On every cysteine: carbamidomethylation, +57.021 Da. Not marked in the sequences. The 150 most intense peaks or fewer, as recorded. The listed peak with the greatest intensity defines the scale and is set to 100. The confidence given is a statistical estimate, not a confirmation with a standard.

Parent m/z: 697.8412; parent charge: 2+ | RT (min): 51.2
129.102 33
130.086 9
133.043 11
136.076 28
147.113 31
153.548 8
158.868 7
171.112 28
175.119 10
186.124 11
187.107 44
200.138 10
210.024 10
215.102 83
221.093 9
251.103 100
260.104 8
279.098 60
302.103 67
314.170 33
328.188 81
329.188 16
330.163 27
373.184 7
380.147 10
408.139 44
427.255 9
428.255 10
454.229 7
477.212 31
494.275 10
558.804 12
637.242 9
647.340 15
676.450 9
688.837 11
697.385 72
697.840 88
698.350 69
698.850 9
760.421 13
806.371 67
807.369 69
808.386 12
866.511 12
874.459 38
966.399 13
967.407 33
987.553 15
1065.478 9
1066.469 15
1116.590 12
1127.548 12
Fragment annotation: 147.113: y1 +K, 647.340: y5, 760.421: y6 +L, 874.459: y7 +N, 987.553: y8 +L, 494.275: y8^2+, 1116.590: y9 +E, 558.804: y9^2+, 279.098: b2 +DY, 408.139: b3 +E, 129.102: y1-H2O, 130.086: y1-NH3, 251.103: a2, 380.147: a3, 688.837: precursor-H2O^2+, 697.840: precursor^2+, 136.076: Y immonium
Call: DYELNLKENEK (near certain)
Mods: none
Elemental formula: C60H95N15O23
Monoisotopic mass: 1393.6725 Da
Matched intensity: 36%

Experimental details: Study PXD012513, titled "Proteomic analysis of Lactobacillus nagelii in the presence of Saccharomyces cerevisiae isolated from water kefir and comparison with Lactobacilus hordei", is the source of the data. Recorded for this sample: organism: Liquorilactobacillus hordei; strain: TMW 1.1822; material: whole culture cells; treatment: none (single culture); time: 10 hour; medium: water kefir medium. Protease used: trypsin. Fragmentation by HCD; spectra measured on Q Exactive HF.